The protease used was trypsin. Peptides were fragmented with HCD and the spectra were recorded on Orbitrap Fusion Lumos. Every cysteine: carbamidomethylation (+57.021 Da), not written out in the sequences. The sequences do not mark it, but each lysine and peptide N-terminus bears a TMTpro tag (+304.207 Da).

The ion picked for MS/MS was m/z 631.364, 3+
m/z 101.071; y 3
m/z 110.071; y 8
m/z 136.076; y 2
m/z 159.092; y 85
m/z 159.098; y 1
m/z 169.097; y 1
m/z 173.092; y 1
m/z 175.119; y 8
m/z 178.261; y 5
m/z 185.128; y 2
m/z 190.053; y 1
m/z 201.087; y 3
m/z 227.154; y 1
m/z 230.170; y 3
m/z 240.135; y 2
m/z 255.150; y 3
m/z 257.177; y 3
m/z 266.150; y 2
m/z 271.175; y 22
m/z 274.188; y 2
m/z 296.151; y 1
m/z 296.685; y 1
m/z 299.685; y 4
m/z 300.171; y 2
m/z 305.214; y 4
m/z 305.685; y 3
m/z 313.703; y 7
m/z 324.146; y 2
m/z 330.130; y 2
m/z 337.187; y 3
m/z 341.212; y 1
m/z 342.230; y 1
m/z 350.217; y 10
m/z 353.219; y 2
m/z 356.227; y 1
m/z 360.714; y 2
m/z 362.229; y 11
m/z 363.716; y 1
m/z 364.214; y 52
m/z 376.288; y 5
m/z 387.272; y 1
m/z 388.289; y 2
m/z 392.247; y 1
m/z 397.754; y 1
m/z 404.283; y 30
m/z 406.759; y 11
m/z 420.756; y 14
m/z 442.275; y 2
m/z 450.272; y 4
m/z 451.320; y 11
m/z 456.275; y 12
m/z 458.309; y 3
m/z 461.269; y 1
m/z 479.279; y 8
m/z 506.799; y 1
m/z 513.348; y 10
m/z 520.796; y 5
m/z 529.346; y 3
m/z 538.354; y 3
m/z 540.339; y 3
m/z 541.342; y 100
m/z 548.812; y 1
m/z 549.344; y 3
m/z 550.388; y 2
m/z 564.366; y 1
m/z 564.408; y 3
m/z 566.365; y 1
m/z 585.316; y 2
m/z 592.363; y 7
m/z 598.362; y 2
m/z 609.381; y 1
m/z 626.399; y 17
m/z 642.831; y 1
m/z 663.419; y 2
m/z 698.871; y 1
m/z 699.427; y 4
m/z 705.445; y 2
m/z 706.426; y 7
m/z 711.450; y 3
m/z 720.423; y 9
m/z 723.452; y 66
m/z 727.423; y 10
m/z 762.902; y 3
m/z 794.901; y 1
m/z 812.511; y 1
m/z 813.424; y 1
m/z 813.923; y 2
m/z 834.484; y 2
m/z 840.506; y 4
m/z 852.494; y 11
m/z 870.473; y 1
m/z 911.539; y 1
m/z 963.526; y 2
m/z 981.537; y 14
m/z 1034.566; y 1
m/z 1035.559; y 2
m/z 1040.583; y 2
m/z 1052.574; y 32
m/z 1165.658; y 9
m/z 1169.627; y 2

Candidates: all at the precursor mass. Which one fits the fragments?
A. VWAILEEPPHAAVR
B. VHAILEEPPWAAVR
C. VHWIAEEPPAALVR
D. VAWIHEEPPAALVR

Answer: C, VHWIAEEPPAALVR.

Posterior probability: 99%
Fragment assignments: imm. H (110.071), imm. W (159.092), internal-PA (169.097), internal-AE-CO (173.092), y1 (175.119), internal-IA (185.128), internal-AE (201.087), internal-PAA (240.135), internal-PPA (266.150), b2(2+) (271.175), y2 (274.188), internal-HW-CO (296.151), internal-WI (300.171), whole tag (305.214), y6(2+) (313.703), internal-HW (324.146), internal-AEE (330.130), internal-PPAA (337.187), internal-PAAL (353.219), y7(2+) (362.229), b3(2+) (364.214), a1 (376.288), y3 (387.272), b1 (404.283), b4(2+) (420.756), internal-PPAAL (450.272), b5(2+) (456.275), y4 (458.309), a2 (513.348), b6(2+) (520.796), y5 (529.346), b2 (541.342), b7(2+) (585.316), y6 (626.399), a3 (699.427), y7-NH3 (706.426), y7 (723.452), b3 (727.423), a4 (812.511), y8-H2O (834.484), b4 (840.506), y8 (852.494), b5 (911.539), y9-H2O (963.526), y9 (981.537), y10-H2O (1034.566), b6 (1040.583), y10 (1052.574), y11 (1165.658), b7 (1169.627)